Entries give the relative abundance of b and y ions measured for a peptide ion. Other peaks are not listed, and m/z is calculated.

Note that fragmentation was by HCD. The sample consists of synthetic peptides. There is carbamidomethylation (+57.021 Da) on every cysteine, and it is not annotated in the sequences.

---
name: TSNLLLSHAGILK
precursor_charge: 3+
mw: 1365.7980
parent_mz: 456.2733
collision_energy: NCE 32
msms:
- [838.515, 100.0, "y8"]
- [725.430, 95.3, "y7"]
- [189.087, 70.7, "b2"]
- [147.113, 62.7, "y1"]
- [951.599, 51.8, "y9"]
- [476.303, 48.0, "y9++"]
- [419.761, 45.7, "y8++"]
- [638.398, 43.5, "y6"]
- [501.340, 42.1, "y5"]
- [363.219, 36.1, "y7++"]
- [532.845, 33.1, "y10++"]
- [260.197, 32.6, "y2"]
- [319.703, 19.9, "y6++"]
- [589.866, 19.6, "y11++"]
- [430.302, 17.5, "y4"]
- [303.130, 14.0, "b3"]
- [633.382, 11.9, "y12++"]
- [416.214, 8.5, "b4"]
- [373.281, 3.4, "y3"]
- [187.144, 2.9, "y3++"]
- [1064.683, 2.5, "y10"]
- [994.532, 2.3, "b10"]
- [866.473, 0.7, "b8"]

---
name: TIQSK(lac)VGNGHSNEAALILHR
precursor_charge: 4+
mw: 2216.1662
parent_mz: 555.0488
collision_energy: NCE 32
msms:
- [425.262, 100.0, "y3"]
- [794.421, 85.9, "y15++"]
- [744.887, 77.9, "y14++"]
- [538.346, 76.1, "y4"]
- [175.119, 57.8, "y1"]
- [215.139, 56.1, "b2"]
- [722.467, 50.0, "y6"]
- [312.178, 46.9, "y2"]
- [651.430, 38.4, "y5"]
- [793.504, 22.1, "y7"]
- [343.198, 18.2, "b3"]
- [1123.622, 16.9, "y10"]
- [894.479, 14.1, "y16++"]
- [596.655, 13.9, "y16+++"]
- [529.950, 12.4, "y15+++"]
- [269.677, 12.3, "y4++"]
- [1036.590, 12.2, "y9"]
- [659.355, 11.5, "y12++"]
- [716.376, 10.2, "y13++"]
- [326.219, 9.6, "y5++"]
- [213.135, 9.5, "y3++"]
- [397.256, 8.9, "y7++"]
- [496.927, 8.1, "y14+++"]
- [748.360, 5.7, "b14++"]
- [625.666, 5.6, "y17+++"]
- [156.593, 4.6, "y2++"]
- [630.844, 4.3, "y11++"]
- [361.737, 4.1, "y6++"]
- [937.995, 3.7, "y17++"]
- [648.321, 2.4, "b12++"]
- [840.421, 2.1, "b16++"]
- [1260.681, 1.7, "y11"]
- [630.346, 1.6, "b5"]
- [922.547, 1.5, "y8"]
- [729.414, 1.5, "b6"]
- [712.842, 1.4, "b13++"]
- [475.564, 1.3, "b13+++"]
- [1566.751, 0.8, "b15"]
- [783.879, 0.7, "b15++"]
- [547.783, 0.6, "b10++"]

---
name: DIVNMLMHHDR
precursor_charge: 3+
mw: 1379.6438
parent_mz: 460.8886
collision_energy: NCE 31
msms:
- [175.119, 100.0, "y1"]
- [229.118, 42.8, "b2"]
- [576.774, 38.9, "y9++"]
- [527.240, 38.2, "y8++"]
- [695.304, 37.7, "y5"]
- [564.264, 34.1, "y4"]
- [808.388, 31.1, "y6"]
- [427.205, 27.6, "y3"]
- [470.218, 19.8, "y7++"]
- [348.156, 18.6, "y5++"]
- [939.429, 16.7, "y7"]
- [404.698, 16.0, "y6++"]
- [290.146, 15.3, "y2"]
- [282.635, 12.4, "y4++"]
- [1053.472, 8.7, "y8"]
- [328.187, 0.6, "b3"]

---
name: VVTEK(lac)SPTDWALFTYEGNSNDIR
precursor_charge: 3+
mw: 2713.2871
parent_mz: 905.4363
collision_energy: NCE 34
msms:
- [288.203, 100.0, "y2"]
- [775.369, 99.6, "y7"]
- [1168.523, 80.1, "y10"]
- [904.412, 73.9, "y8"]
- [1067.475, 73.1, "y9"]
- [1315.591, 43.0, "y11"]
- [175.119, 36.4, "y1"]
- [1029.510, 35.3, "b9"]
- [1286.626, 22.9, "b11"]
- [629.350, 19.0, "b5"]
- [199.144, 16.4, "b2"]
- [716.383, 16.0, "b6"]
- [905.949, 15.6, "b15++"]
- [1428.675, 14.4, "y12"]
- [718.348, 14.4, "y6"]
- [604.305, 11.9, "y5"]
- [517.273, 9.6, "y4"]
- [300.192, 9.1, "b3"]
- [643.817, 6.3, "b11++"]
- [403.230, 5.3, "y3"]
- [429.234, 5.3, "b4"]
- [1499.713, 4.7, "y13"]
- [608.298, 4.6, "b10++"]
- [515.259, 4.0, "b9++"]
- [700.359, 3.7, "b12++"]

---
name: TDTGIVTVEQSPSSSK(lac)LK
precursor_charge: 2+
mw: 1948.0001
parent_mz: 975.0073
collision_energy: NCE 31
msms:
- [1362.711, 100.0, "y12"]
- [1162.595, 88.1, "y10"]
- [818.462, 87.3, "y7"]
- [488.235, 56.8, "b5"]
- [375.151, 54.8, "b4"]
- [905.494, 49.4, "y8"]
- [1261.663, 45.7, "y11"]
- [1461.780, 38.7, "y13"]
- [1033.552, 34.6, "y9"]
- [587.304, 29.1, "b6"]
- [217.082, 21.0, "b2"]
- [318.130, 17.3, "b3"]
- [688.351, 16.1, "b7"]
- [547.345, 12.8, "y4"]
- [147.113, 9.6, "y1"]
- [260.197, 9.0, "y2"]
- [634.377, 7.8, "y5"]
- [460.313, 6.1, "y3"]
- [916.462, 5.0, "b9"]
- [721.409, 4.5, "y6"]
- [731.393, 3.6, "y13++"]
- [1044.521, 3.1, "b10"]
- [681.859, 2.7, "y12++"]
- [787.420, 2.1, "b8"]
- [1802.902, 1.5, "b17"]
- [1315.638, 1.2, "b13"]
- [1574.864, 1.0, "y14"]